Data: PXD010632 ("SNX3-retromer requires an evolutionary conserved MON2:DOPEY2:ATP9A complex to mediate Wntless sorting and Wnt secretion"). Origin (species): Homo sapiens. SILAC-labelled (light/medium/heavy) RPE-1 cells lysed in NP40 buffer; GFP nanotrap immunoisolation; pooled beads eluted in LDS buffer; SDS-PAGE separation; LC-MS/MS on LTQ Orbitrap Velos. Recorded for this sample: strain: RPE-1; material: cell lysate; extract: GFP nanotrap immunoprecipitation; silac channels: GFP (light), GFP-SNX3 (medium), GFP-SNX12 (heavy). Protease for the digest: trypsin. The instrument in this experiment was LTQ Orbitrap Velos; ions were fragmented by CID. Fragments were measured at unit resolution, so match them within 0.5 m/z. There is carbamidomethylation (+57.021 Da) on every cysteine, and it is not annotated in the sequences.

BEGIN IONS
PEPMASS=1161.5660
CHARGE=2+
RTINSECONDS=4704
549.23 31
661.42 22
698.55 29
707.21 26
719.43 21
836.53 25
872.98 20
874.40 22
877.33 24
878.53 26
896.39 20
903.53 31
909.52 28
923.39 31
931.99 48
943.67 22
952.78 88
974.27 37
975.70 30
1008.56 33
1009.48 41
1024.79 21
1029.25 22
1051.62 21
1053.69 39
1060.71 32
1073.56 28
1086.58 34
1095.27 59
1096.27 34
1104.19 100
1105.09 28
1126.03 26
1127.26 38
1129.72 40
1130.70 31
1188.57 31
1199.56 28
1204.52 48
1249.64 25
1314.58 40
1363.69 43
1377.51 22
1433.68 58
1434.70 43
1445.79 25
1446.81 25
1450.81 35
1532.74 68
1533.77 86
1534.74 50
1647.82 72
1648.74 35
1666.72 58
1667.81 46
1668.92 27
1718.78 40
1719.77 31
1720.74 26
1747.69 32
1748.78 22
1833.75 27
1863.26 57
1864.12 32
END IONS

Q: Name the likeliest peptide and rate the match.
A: VGDSTPVSEK[Label:13C(6)15N(2)]PVSAAVDANASESP
Confidence: 99%

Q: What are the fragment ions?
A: 874.40 -> y18-H2O++, 931.99 -> y19++, 1008.56 -> b10, 1060.71 -> b22++, 1104.19 -> b23++, 1199.56 -> y13-H2O, 1204.52 -> b12, 1314.58 -> y14, 1433.68 -> b15, 1434.70 -> b15 isotope, 1450.81 -> y15, 1532.74 -> b16, 1647.82 -> b17, 1648.74 -> b17 isotope, 1666.72 -> y17, 1667.81 -> y17 isotope, 1718.78 -> b18, 1719.77 -> b18 isotope

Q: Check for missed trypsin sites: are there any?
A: No missed cleavages.